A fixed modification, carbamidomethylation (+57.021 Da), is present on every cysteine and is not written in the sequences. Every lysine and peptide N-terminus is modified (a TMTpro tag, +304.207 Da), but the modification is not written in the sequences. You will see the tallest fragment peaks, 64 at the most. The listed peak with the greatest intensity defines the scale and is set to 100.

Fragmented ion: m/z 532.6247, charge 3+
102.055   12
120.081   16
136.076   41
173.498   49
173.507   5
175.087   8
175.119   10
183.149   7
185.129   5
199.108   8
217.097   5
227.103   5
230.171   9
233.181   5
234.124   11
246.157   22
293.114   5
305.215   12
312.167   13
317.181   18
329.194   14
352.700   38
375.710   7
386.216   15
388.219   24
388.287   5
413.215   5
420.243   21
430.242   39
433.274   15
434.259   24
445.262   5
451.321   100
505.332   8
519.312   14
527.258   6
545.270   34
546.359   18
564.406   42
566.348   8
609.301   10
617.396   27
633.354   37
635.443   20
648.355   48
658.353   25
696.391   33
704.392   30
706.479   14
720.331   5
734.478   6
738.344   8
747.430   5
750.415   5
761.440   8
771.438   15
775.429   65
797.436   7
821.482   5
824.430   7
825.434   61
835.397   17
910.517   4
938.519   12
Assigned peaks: y1 175.119, y3 329.194, y4 430.242, y5 545.270, y6 658.353, y7 771.438, b1 434.259, b3 696.391, b4 825.434, b5 938.519, y3-NH3 312.167, y4-NH3 413.215, y5-H2O 527.258, a2 505.332, a4 797.436, a5 910.517, immonium E 102.055, immonium Y 136.076, cleaved tag 305.215
Putative IDs:
- EVYELLDTPGR, almost certain
Mods: only the fixed ones
Monoisotopic mass: 1594.8527 Da
Error: -0.3 ppm
Explained intensity: 32%
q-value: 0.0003
Species: Mus musculus
Measured neutral mass: 1594.852 Da
Probably co-isolated: DVNAAIAAIK (3+, m/z 532.00): y1 451.321, b2 519.312, y2 564.406, b3 633.354, y3 635.443, b4 704.392, y4 706.479, b5 775.429

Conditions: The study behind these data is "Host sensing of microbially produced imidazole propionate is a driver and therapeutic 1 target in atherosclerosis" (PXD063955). organism=Mus musculus. The protease used was trypsin. Fragmentation was carried out by HCD, with Orbitrap Fusion as the instrument.